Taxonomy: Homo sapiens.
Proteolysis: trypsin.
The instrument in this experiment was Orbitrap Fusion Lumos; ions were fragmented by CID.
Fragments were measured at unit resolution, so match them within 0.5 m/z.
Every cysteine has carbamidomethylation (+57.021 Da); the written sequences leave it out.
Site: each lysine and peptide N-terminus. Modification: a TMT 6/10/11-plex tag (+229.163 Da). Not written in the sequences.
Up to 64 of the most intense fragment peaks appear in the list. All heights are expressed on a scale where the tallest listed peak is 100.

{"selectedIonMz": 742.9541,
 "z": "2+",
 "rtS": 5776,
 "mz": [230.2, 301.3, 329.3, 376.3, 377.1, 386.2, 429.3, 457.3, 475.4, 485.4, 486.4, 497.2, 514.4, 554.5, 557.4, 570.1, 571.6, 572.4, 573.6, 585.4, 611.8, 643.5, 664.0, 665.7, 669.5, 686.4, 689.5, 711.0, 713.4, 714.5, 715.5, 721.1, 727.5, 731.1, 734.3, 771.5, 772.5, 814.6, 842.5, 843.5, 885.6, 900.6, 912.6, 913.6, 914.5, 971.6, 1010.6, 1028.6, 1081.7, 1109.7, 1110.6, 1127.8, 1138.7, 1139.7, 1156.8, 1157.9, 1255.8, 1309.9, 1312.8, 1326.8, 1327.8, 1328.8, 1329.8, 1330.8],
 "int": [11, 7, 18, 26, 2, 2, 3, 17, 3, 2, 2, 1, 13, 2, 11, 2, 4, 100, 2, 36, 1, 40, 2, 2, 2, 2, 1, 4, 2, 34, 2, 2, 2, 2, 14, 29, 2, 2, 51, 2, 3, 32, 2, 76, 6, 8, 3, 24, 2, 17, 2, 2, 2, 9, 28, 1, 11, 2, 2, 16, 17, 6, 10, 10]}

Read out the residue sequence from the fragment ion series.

For precursor m/z 742.9541 and charge 2+: neutral mass 1483.894 Da.

Start at 19.018 (water plus a proton) and follow the y series from the C-terminus:
y1 376.3: +357.3 = K(+229.16)
y2 475.4: +99.1 = V
y3 572.4: +97.0 = P
y4 643.5: +71.1 = A
y5 714.5: +71.0 = A
y6 900.6: +186.1 = W
y7 971.6: +71.0 = A
y8 1028.6: +57.0 = G
y9 1156.8: +128.2 = Q
What remains between the final y ion and the whole peptide (MH+)? 328.1 = V with the terminal +229.16

b-ion series, N-terminus onward, starting at 1.007 (a proton):
b1 329.3: +328.3 = V with the terminal +229.16
b2 457.3: +128.0 = Q
b3 514.4: +57.1 = G
b4 585.4: +71.0 = A
b5 771.5: +186.1 = W
b6 842.5: +71.0 = A
b7 913.6: +71.1 = A
b8 1010.6: +97.0 = P
b9 1109.7: +99.1 = V
Interval from the last b ion to the full peptide (MH+ less H2O): 357.2 = K(+229.16)

The matching sequence is VQGAWAAPVK, which has a calculated mass of 1483.892 Da.

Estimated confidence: 99%
Explained peaks: y1 = 376.3, y2 = 475.4, y3 = 572.4, y4 = 643.5, y5 = 714.5, y6 = 900.6, y7 = 971.6, y8 = 1028.6, y9 = 1156.8, b1 = 329.3, b2 = 457.3, b3 = 514.4, b4 = 585.4, b5 = 771.5, b6 = 842.5, b7 = 913.6, b8 = 1010.6, b9 = 1109.7, y9-NH3 = 1139.7, a1 = 301.3, a2 = 429.3, a4 = 557.4, a6 = 814.6, a7 = 885.6, p-H2O^2 = 734.3, y1 13C = 377.1, y3 13C = 573.6, y5 13C = 715.5, b5 13C = 772.5, b6 13C = 843.5, b7 13C = 914.5, b9 13C = 1110.6, y9 13C = 1157.9